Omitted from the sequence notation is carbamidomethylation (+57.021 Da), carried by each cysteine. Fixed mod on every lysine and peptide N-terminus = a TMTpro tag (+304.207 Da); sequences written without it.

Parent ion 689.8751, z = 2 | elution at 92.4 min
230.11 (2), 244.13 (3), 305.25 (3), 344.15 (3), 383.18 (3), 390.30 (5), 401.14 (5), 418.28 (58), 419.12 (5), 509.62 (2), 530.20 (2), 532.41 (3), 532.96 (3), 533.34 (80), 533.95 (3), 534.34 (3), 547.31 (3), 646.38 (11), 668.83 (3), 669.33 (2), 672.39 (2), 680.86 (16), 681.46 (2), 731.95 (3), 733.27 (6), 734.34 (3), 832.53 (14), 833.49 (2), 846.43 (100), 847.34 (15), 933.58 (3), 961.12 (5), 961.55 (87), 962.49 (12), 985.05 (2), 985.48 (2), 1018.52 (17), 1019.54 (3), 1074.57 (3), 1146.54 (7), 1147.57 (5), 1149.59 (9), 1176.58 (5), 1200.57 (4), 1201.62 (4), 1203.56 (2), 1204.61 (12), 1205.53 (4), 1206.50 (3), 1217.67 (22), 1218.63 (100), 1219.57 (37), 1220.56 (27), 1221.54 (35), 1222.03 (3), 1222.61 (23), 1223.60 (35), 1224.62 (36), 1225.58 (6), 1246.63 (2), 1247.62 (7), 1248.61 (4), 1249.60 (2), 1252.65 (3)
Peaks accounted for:
y4	547.31
y5 +W	733.27
y6 +L	846.43
b2 +ID	533.34
b3 +L	646.38
b4 +W	832.53
b6 +EG	1018.52
b7 +W	1204.61
y2-NH3	344.15
y3-NH3	401.14
y4-NH3	530.20
a1	390.30
a5	933.58
y3 or b1	418.28
y7 or b5	961.55
precursor-H2O++	680.86
y5 isotope	734.34
b4 isotope	833.49
y6 isotope	847.34
b6 isotope	1019.54
b7 isotope	1205.53
Candidate sequences:
* IDLWEGWR (prob. 0.99)
Modified residues: only the fixed ones; Monoisotopic mass: 1377.7366 Da; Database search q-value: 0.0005; Protein's organism: Streptomyces formicae; Measured neutral mass: 1377.736 Da; Residues the ladder does not order: I1-D2, E5-G6

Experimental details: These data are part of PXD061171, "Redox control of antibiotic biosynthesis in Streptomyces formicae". The sample comes from Streptomyces formicae. Sample details: material: whole-cell biomass; medium: SFM agar; time: 5 days growth. The proteins had been digested by trypsin. These are CID spectra acquired on Orbitrap Eclipse. Fragment masses are of low resolution, good to about 0.5 m/z.